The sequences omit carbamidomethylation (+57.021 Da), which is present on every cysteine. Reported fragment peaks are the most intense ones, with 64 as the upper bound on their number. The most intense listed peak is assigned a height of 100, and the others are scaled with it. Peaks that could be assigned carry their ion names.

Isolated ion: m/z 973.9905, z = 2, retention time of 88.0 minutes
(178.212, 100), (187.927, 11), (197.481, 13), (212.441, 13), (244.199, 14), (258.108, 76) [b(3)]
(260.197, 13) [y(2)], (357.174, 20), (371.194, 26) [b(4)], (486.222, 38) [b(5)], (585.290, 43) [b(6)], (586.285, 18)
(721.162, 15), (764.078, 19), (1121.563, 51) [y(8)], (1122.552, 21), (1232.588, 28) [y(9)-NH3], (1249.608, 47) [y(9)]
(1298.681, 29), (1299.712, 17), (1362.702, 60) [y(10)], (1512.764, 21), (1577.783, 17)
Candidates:
* (ac)-SGALDVLQM(ox)K(gg)EEDVLK 90%
Elemental formula: C82H139N21O31S | Theoretical neutral mass: 1945.9667 Da | Precursor mass error: -0.1 ppm | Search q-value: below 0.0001 | Precursor neutral mass: 1945.966 Da | Stretches of unproven order: S1-A3, M9-V14, L15-K16

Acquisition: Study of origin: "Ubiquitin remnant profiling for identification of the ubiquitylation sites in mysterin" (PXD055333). Sample source (organism): Homo sapiens. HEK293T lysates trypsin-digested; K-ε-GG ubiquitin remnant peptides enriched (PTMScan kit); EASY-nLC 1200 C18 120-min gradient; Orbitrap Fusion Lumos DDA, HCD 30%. Experimental condition: strain: HEK293T; material: cells; genotype: mysterin ATPase mutant (K2426A/K2775A) overexpression; extract: K-ε-GG ubiquitin remnant peptide enrichment. Digestion protease: trypsin. Fragment spectra were generated by HCD and measured on Orbitrap Fusion Lumos.